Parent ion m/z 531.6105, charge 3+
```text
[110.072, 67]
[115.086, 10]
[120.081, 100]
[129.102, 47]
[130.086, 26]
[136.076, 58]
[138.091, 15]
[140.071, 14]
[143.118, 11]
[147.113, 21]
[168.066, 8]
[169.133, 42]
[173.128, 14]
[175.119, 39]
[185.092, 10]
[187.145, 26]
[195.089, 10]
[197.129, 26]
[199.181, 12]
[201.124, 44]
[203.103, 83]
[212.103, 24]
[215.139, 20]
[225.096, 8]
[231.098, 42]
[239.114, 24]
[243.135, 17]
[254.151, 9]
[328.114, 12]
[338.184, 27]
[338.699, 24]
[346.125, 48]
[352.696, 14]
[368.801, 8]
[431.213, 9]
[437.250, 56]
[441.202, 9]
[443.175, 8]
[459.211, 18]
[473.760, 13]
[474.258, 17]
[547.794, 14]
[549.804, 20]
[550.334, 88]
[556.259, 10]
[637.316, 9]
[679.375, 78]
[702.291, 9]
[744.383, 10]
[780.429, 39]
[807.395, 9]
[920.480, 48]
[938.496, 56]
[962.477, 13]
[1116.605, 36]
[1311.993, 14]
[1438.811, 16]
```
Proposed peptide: TEDLPVGTTEIVYR - 0.99
Chemical formula: C70H113N17O25
Calculated monoisotopic mass: 1591.8094 Da
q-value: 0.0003
Precursor neutral mass: 1591.810 Da
Ions assigned:
- 136.076: Y immonium
- 169.133: int. PV-CO
- 175.119: y1
- 197.129: int. PV
- 203.103: a2
- 215.139: int. EI-CO
- 231.098: b2
- 243.135: int. EI
- 254.151: int. PVG
- 328.114: b3-H2O
- 338.184: y2
- 346.125: b3
- 431.213: a4
- 437.250: y3
- 441.202: b4-H2O
- 459.211: b4
- 550.334: y4
- 556.259: b5
- 637.316: b6-H2O
- 679.375: y5
- 780.429: y6
- 920.480: y8-H2O
- 938.496: y8
- 1116.605: y10-H2O

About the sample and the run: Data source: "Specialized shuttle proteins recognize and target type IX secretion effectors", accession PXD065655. Sample species: Flavobacterium johnsoniae. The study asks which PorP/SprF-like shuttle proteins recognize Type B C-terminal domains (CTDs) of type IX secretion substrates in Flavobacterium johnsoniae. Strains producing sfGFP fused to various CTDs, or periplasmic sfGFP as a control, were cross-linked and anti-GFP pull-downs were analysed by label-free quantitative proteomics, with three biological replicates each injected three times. Conditions of this sample: strain: CJ1827 (streptomycin-resistant derivative of ATCC 17061); material: cell lysate; medium: Casitone Yeast Extract (CYE); extract: anti-GFP co-immunoprecipitation after DSSO cross-linking. Peptides were produced with trypsin as the protease. Note that the instrument was Q Exactive Plus. Fragment peaks have been charge-reduced to 1+ wherever their charge could be determined.